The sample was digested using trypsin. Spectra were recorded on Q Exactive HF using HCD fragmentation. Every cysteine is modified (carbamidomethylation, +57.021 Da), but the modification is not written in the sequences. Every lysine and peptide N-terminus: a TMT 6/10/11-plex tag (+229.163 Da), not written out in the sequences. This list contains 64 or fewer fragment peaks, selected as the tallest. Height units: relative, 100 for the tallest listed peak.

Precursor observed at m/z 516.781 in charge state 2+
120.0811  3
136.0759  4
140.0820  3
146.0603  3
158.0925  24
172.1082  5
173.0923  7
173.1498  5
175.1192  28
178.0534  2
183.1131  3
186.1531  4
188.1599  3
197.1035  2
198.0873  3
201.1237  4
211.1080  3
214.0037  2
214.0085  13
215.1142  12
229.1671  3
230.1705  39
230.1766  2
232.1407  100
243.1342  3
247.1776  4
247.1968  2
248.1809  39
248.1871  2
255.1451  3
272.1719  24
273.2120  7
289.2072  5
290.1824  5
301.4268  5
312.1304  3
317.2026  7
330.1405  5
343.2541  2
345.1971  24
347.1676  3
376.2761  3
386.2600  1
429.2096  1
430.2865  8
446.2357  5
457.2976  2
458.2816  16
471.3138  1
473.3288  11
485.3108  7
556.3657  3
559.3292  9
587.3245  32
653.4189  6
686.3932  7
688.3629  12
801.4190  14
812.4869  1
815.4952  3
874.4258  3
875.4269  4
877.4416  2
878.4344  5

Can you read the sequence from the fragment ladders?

The precursor at m/z 516.781 with charge 2+ has a neutral mass of 1031.547 Da.

With water plus a proton (19.018) as the starting point, the y ladder from the C-terminus reads:
y1 175.1192: +156.1014 = R
y2 232.1407: +57.0215 = G
y3 347.1676: +115.0269 = D
y4 446.2357: +99.0681 = V
y6 688.3629: +242.1272 = a mass that would fit E + L/I
Final y -> MH+: 344.19 = D with the terminal +229.16

Starting from a proton (1.007), the b series reads from the N-terminus:
b1 345.1971: +344.1898 = D with the terminal +229.16
b2 458.2816: +113.0845 = L/I
b3 587.3245: +129.0429 = E
b4 686.3932: +99.0687 = V
b5 801.4190: +115.0258 = D
From the end of the b ladder to the whole peptide (MH+, less water): 213.13 = a mass that would fit G + R, or N + V

Match: DLEVDGR, calculated mass 1031.545 Da. Caveat: nothing in these steps tells L from I.

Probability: 0.99
Ion assignments:
mz,ion
175.1192,y1+ +R
232.1407,y2+ +G
347.1676,y3+ +D
446.2357,y4+ +V
688.3629,y6+ +LE
345.1971,b1+ +D
458.2816,b2+ +L
587.3245,b3+ +E
686.3932,b4+ +V
801.4190,b5+ +D
158.0925,y1-NH3+
215.1142,y2-NH3+
330.1405,y3-NH3+
429.2096,y4-NH3+
317.2026,a1+
430.2865,a2+
559.3292,a3+
243.1342,internal LE
230.1705,whole tag